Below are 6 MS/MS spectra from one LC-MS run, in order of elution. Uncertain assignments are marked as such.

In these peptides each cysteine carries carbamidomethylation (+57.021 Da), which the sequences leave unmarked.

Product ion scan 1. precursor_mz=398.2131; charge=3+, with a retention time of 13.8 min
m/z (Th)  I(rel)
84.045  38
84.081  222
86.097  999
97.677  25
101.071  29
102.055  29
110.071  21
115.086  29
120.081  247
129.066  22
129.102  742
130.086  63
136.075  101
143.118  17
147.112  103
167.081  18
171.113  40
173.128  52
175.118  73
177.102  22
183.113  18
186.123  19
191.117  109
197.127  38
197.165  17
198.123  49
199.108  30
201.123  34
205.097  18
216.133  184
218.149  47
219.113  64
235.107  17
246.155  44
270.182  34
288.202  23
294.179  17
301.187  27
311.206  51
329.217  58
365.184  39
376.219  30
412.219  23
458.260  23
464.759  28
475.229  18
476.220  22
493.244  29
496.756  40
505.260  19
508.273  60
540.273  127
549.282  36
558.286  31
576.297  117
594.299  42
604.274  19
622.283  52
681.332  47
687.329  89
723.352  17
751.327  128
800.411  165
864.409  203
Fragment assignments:
* 86.097 = imm. L/I
* 129.102 = y1-H2O+
* 84.081 = imm. K-NH3
* 864.409 = y7+
* 800.411 = y7-CH4SO+
* 751.327 = y6+
* 540.273 = y9++
* 147.112 = y1+
* 687.329 = y6-CH4SO+
* 130.086 = y1-NH3+
* 508.273 = y9-CH4SO++
* 329.217 = b3+
* 173.128 = a2+
* 622.283 = y5+
* 311.206 = b3-H2O+
* 218.149 = y2+
* 496.756 = y8++
* 365.184 = y3+
* 84.045 = imm. E-H2O
* 201.123 = b2+
* 558.286 = y5-CH4SO+
* 493.244 = y4+
* 102.055 = imm. E
* 101.071 = imm. Q
* 464.759 = y8-CH4SO++
* 301.187 = y3-CH4SO+
* 458.260 = int SKLE
* 476.220 = y4-NH3+
* 183.113 = b2-H2O+
* 475.229 = y4-H2O+
Potential peptides:
1) ISKLEQ(+0.98)QM(+15.99)AK, almost certain, 98%
Matched intensity: 69% | Taxon: Homo sapiens | Residues the ladder does not order: none

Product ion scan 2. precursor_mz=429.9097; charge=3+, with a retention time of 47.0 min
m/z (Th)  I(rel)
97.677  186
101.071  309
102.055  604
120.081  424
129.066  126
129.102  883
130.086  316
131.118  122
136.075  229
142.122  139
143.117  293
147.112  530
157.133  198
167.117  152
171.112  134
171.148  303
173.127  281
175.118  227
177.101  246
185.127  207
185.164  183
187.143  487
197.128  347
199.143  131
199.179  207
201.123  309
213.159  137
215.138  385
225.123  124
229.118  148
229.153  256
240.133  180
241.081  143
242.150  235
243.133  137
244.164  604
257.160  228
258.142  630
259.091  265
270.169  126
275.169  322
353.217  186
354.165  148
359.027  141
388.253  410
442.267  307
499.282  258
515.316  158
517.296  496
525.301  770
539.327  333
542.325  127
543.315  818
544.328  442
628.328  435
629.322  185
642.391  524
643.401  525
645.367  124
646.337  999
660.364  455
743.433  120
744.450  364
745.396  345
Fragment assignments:
* 646.337 = y5+
* 129.102 = y1-H2O+
* 543.315 = b5+
* 525.301 = b5-H2O+
* 258.142 = y2-NH3+
* 102.055 = imm. E
* 147.112 = y1+
* 642.391 = b6+
* 517.296 = y4+
* 628.328 = y5-H2O+
* 388.253 = y3+
* 745.396 = y6+
* 275.169 = y2+
* 130.086 = y1-NH3+
* 101.071 = imm. Q
* 442.267 = b4+
* 499.282 = y4-H2O+
* 257.160 = y2-H2O+
* 353.217 = b3-H2O+
* 629.322 = y5-NH3+
* 515.316 = a5+
Potential peptides:
1) KLQ(+0.98)ATVQ(+0.98)ELQK, highly likely, 95%
Matched intensity: 48% | Taxon: Homo sapiens | Residues the ladder does not order: K1-A4

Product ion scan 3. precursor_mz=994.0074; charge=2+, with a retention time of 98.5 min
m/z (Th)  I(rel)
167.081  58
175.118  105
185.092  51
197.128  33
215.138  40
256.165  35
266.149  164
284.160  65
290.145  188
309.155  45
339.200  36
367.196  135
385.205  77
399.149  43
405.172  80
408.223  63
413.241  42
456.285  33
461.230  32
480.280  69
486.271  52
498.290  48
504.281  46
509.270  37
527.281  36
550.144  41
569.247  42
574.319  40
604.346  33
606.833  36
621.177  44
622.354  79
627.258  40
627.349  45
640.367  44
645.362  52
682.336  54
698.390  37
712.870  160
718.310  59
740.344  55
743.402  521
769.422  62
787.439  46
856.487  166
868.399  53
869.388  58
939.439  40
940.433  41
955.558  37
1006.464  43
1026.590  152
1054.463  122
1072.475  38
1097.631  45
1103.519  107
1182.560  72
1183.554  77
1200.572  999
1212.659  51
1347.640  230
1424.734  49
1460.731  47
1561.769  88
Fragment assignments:
* 1200.572 = y11+
* 1347.640 = y12+
* 266.149 = int PSV-H2O
* 1103.519 = y10+
* 1561.769 = y14+
* 622.354 = b7-H2O+
* 1183.554 = y11-NH3+
* 385.205 = int PSVT
* 1182.560 = y11-H2O+
* 284.160 = int PSV
* 408.223 = b5-H2O+
* 769.422 = b8-H2O+
* 645.362 = int PSVTLF
* 498.290 = int PSVTL
* 1460.731 = y13+
* 787.439 = b8+
* 309.155 = b4-H2O+
* 640.367 = b7+
* 1006.464 = y9+
* 627.258 = int PPSSEE
* 574.319 = y5+
* 509.270 = b6-H2O+
* 527.281 = b6+
* 461.230 = y4+
Potential peptides:
1) AAPSVTLFPPSSEELQAN(+0.98)K, about even, 55%
2) AAPSVTLFPPSSEELQ(+0.98)ANK, less likely, 30%

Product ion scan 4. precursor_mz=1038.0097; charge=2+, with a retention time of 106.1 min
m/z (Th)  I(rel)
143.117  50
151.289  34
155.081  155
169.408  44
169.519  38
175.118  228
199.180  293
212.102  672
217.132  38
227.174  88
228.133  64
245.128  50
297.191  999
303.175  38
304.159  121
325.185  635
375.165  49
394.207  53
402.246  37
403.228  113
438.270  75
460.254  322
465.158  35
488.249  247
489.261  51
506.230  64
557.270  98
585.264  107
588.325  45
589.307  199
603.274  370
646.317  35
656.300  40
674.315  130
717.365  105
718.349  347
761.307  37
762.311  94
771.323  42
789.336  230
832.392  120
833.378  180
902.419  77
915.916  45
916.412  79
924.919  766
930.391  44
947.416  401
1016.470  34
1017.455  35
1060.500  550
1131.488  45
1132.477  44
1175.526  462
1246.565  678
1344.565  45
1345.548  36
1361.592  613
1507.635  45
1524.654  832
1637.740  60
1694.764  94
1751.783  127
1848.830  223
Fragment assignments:
* 1524.654 = y12+
* 924.919 = y16++
* 1246.565 = y10+
* 212.102 = int PGG
* 325.185 = int IPGG
* 1361.592 = y11+
* 1060.500 = y8+
* 1175.526 = y9+
* 947.416 = y7+
* 603.274 = int PGGIYN(+0.98)
* 718.349 = y5+
* 199.180 = a2+
* 488.249 = int PGGIY
* 175.118 = y1+
* 1848.830 = y16+
* 589.307 = y4+
* 833.378 = y6+
* 155.081 = int PG
* 1751.783 = y15+
* 304.159 = y2+
* 403.228 = y3+
* 1694.764 = y14+
* 227.174 = b2+
* 916.412 = y16-NH3++
* 438.270 = b5+
* 228.133 = int LN
* 1637.740 = y13+
* 915.916 = y16-H2O++
* 1507.635 = y12-NH3+
* 1344.565 = y11-NH3+
* 930.391 = y7-NH3+
* 465.158 = int YN(+0.98)AD
Potential peptides:
1) IIPGGIYN(+0.98)ADLNDEWVQ(+0.98)R, almost certain, 98%
Matched intensity: 73% | Taxon: Homo sapiens | Residues the ladder does not order: none

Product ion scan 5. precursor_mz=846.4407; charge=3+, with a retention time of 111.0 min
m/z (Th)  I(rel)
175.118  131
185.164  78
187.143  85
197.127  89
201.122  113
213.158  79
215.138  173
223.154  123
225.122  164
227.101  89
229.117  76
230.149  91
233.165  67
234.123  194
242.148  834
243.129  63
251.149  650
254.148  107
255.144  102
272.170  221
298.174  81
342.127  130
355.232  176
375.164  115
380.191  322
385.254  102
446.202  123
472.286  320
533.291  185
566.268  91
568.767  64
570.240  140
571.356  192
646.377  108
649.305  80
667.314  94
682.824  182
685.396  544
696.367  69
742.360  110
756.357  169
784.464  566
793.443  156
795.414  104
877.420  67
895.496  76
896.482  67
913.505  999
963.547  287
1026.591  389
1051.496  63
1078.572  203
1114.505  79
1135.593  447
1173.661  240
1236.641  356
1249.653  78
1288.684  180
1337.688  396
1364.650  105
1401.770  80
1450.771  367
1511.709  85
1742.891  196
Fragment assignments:
* 913.505 = y8+
* 251.149 = b2+
* 784.464 = y7+
* 685.396 = y6+
* 1026.591 = y9+
* 380.191 = b3+
* 472.286 = y4+
* 1173.661 = y10+
* 272.170 = y2+
* 1742.891 = y15+
* 571.356 = y5+
* 682.824 = b11++
* 1288.684 = y11+
* 756.357 = b12++
* 570.240 = int PEN(+0.98)LD
* 175.118 = y1+
* 342.127 = int PEN(+0.98)
* 223.154 = a2+
* 201.122 = int SL
* 1364.650 = b11+
* 795.414 = b6+
* 385.254 = y3+
* 255.144 = y2-NH3+
* 667.314 = b5+
* 566.268 = b4+
* 230.149 = int TK
* 227.101 = int PE
* 1511.709 = b12+
* 298.174 = int SLP
* 1401.770 = y12+
* 649.305 = b5-H2O+
* 895.496 = y8-H2O+
* 229.117 = int N(+0.98)L
* 877.420 = b14++
* 896.482 = y8-NH3+
* 568.767 = b9++
Potential peptides:
1) LHEWTKPEN(+0.98)LDFIEVNVSLPR, highly likely, 95%
Matched intensity: 58% | Taxon: Homo sapiens | Residues the ladder does not order: L1-H2, P7-N9

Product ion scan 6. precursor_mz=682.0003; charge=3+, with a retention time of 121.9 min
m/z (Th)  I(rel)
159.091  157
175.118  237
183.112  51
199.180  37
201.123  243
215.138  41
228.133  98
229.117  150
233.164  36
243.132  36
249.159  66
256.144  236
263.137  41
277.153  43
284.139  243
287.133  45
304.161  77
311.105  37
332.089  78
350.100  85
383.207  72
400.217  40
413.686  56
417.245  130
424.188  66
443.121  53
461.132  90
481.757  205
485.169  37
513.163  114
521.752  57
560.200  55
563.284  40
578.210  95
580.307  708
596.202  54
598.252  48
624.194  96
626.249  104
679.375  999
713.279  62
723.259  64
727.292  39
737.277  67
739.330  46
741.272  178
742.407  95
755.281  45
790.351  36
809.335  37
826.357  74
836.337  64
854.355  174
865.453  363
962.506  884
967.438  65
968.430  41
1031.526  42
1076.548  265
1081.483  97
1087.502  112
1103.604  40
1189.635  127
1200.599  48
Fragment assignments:
* 679.375 = y5+
* 962.506 = y7+
* 580.307 = y4+
* 865.453 = y6+
* 1076.548 = y8+
* 284.139 = int PW
* 201.123 = a2+
* 175.118 = y1+
* 256.144 = int PW-CO
* 481.757 = y7++
* 741.272 = b6+
* 854.355 = b7+
* 159.091 = imm. W
* 229.117 = b2+
* 417.245 = y3+
* 1189.635 = y9+
* 513.163 = int N(+0.98)SM(+15.99)Y
* 228.133 = int IN
* 1081.483 = b9+
* 578.210 = b5+
* 350.100 = int N(+0.98)SM(+15.99)
* 332.089 = int N(+0.98)SM(+15.99)-H2O
* 304.161 = y2+
* 826.357 = a7+
* 383.207 = int PWV
* 424.188 = int M(+15.99)YI
* 249.159 = int YI-CO
* 967.438 = b8+
* 723.259 = b6-H2O+
* 713.279 = a6+
* 560.200 = b5-H2O+
* 287.133 = y2-NH3+
* 277.153 = int YI
* 263.137 = int VY
* 215.138 = int LE-CO
* 400.217 = y3-NH3+
* 563.284 = y4-NH3+
* 311.105 = int M(+15.99)Y
* 243.132 = int LE
Potential peptides:
1) VEN(+0.98)SM(+15.99)YIINPWVYLER at M+1, highly likely, 90%
Matched intensity: 83% | Taxon: Homo sapiens | Residues the ladder does not order: V1-E2, N3-M5

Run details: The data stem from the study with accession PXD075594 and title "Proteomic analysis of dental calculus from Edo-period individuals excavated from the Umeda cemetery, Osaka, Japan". The sample originates from Homo sapiens. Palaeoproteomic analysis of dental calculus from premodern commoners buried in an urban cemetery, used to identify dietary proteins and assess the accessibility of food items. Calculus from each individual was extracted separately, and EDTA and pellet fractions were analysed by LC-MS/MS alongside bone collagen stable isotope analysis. Recorded for this sample: material: dental calculus (archaeological). Cleaved with trypsin. The instrument in this experiment was Q Exactive Plus; ions were fragmented by HCD.